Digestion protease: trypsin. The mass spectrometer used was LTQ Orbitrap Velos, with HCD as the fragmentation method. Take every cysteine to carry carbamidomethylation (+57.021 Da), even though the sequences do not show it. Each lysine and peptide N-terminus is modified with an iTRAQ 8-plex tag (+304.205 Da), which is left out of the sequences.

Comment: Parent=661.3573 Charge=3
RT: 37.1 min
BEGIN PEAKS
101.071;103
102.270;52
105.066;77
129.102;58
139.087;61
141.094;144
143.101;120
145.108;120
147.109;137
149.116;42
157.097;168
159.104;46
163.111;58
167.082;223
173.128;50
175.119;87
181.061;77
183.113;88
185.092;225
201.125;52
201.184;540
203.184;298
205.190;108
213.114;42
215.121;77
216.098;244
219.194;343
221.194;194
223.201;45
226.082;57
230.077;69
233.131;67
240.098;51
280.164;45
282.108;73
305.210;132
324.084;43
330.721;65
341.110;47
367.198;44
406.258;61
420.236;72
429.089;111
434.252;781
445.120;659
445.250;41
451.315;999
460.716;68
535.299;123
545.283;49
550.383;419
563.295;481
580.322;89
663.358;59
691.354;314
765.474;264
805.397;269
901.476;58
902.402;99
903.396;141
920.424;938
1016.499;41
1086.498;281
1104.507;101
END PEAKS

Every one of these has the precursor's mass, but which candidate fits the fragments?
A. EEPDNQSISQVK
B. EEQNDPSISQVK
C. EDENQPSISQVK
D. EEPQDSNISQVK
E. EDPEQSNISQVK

Option B: EEQNDPSISQVK.

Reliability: 99%
Peak identities:
- 101.071: imm Q
- 157.097: PS-28 internal
- 167.082: PS-18 internal
- 173.128: SI-28 internal
- 183.113: SI-18 internal
- 185.092: PS internal
- 201.125: SI internal
- 216.098: SQ internal
- 230.077: ND internal
- 305.210: tag ion
- 406.258: a_1
- 434.252: b_1
- 451.315: y_1
- 535.299: a_2
- 545.283: b_2-18
- 550.383: y_2
- 563.295: b_2
- 663.358: a_3
- 691.354: b_3
- 765.474: y_4
- 805.397: b_4
- 903.396: b_5-17
- 920.424: b_5
- 1086.498: b_7-18
- 1104.507: b_7